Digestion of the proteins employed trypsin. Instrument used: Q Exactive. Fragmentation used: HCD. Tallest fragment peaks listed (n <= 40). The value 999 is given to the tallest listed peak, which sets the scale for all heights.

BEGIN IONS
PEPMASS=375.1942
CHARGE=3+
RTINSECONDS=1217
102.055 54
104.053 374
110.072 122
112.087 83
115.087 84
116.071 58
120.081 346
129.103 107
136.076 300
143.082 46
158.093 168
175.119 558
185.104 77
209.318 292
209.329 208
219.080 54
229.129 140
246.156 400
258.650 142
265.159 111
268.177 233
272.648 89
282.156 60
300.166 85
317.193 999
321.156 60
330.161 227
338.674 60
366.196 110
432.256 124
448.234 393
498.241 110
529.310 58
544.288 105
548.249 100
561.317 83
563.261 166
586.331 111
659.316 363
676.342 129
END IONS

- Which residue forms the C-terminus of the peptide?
  R, arginine.

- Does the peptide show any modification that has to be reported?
  No, nothing to report.

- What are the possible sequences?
  KRFEDMAAR
Probability: 99%

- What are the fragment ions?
  175.119: y(1), 246.156: y(2), 317.193: y(3), 448.234: y(4), 563.261: y(5), 498.241: y(8) 2+, 561.317: b(4), 676.342: b(5), 338.674: b(5) 2+, 158.093: y(1)-NH3, 229.129: y(2)-NH3, 300.166: y(3)-NH3, 268.177: b(2)-NH3, 544.288: b(4)-NH3, 272.648: b(4)-NH3 2+, 659.316: b(5)-NH3, 330.161: b(5)-NH3 2+, 115.087: internal AA-CO, 143.082: internal AA, 548.249: internal RFED, 102.055: imm. E, 104.053: imm. M, 112.087: imm. R-NH3, 120.081: imm. F

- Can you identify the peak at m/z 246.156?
  m/z 246.156 is identified as y(2), representing the last 2 residues (AR), charge 1+.

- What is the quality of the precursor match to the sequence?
  A theoretical m/z of 375.1941 puts the error at +0.3 ppm.

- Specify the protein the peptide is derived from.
  G_PROTEIN_RECEP_F3_4 domain-containing protein (A0A1I8IAE5), residues 940 to 948 (other genes whose proteins hold it: 9).

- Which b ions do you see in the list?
  b4 and b5.